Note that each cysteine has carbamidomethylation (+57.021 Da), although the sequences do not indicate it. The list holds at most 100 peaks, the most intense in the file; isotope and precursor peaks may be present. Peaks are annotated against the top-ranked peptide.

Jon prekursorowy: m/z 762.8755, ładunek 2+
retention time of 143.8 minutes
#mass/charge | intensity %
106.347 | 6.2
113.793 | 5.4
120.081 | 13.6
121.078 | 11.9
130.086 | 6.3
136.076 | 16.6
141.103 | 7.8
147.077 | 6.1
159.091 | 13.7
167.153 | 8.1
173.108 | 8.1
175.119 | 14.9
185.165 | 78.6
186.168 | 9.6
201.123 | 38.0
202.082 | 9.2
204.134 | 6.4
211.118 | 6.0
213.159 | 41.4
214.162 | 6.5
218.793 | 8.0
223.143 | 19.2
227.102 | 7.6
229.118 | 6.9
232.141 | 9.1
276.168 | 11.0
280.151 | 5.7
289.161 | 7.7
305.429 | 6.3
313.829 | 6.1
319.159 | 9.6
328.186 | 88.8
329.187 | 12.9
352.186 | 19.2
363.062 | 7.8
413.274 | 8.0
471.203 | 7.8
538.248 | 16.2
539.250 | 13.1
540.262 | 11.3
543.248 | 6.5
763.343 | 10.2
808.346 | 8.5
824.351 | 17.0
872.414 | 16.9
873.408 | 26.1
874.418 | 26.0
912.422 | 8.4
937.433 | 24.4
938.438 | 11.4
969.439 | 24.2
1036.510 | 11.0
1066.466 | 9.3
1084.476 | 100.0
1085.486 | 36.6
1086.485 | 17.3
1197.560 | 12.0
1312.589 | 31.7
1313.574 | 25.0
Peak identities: imm(F) 120.081; y1 175.119; a2 185.165; a2+i 186.168; internal-ID-CO 201.123; b2 213.159; b2+i 214.162; internal-ID 229.118; y2 276.168; b3 328.186; b3+i 329.187; y7 912.422; y8 969.439; y9-H2O 1066.466; y9 1084.476; y9+i 1085.486; y9+2i 1086.485; y10 1197.560; y11 1312.589
Proposed sequence: VIDIN[Deamidated]GSECFLTR
Confidence in the match: high, 99%
Elemental formula: C65H105N17O23S
Precursor error: +4.9 ppm
Backbone bonds with an ion: 7 of 12
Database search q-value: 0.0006
Protein's organism: Physcomitrium patens
Measured neutral mass: 1523.736 Da
Order not fixed by the main ion series: V1-I2, S7-L11

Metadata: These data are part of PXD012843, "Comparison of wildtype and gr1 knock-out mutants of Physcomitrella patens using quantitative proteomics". The sample originates from Physcomitrium patens. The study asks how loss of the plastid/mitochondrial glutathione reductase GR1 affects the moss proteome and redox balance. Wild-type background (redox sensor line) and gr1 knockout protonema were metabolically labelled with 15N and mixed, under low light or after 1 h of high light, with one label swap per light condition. Sample details: material: protonema; treatment: high light; time: 1 h; mixed genotypes: wild type background (plastid roGFP2 sensor line) and gr1 knockout. Proteins were cut into peptides with trypsin. Fragmentation was carried out by HCD, with Q Exactive as the instrument.